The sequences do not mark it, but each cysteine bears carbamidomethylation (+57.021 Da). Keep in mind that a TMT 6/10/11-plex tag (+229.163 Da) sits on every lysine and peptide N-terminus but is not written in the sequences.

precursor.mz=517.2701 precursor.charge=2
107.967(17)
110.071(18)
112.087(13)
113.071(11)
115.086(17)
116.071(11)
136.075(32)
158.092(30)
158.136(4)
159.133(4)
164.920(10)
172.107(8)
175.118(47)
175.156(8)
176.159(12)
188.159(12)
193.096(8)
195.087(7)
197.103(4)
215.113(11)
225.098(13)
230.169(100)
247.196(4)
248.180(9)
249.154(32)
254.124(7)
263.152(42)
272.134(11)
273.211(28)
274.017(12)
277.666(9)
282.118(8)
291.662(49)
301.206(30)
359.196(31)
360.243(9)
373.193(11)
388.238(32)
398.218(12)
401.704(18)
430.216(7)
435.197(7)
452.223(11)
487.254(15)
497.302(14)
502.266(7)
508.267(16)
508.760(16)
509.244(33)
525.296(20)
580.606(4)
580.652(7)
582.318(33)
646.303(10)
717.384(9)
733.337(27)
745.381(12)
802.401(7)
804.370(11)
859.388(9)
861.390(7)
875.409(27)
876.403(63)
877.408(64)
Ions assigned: y(1) 175.118, y(4) 452.223, y(5) 509.244, y(6) 646.303, y(7) 733.337, b(1) 301.206, b(2) 388.238, b(3) 525.296, b(4) 582.318, b(4)(2+) 291.662, b(5) 745.381, b(5)(2+) 373.193, b(6) 802.401, b(6)(2+) 401.704, b(7)(2+) 430.216, y(1)-NH3 158.092, y(2)-NH3 215.113, y(3)-NH3 272.134, y(4)-NH3 435.197, a(1) 273.211, a(2) 360.243, a(3) 497.302, a(5) 717.384, prec-H2O(2+) 508.267, prec-NH3(2+) 508.760, int HG 195.087, int SH-CO 197.103, int SH 225.098, int SHG 282.118, imm(H) 110.071, imm(R-NH3) 112.087, imm(Y) 136.075, whole tag 230.169
Best hit: ASHGYGGR
How sure: 99%
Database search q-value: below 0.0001

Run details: Sampled organism(s): Mus musculus. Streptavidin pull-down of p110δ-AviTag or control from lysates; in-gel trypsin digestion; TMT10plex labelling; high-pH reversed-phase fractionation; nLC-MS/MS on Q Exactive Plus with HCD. Proteins were digested with trypsin. The instrument in this experiment was Q Exactive Plus; ions were fragmented by HCD.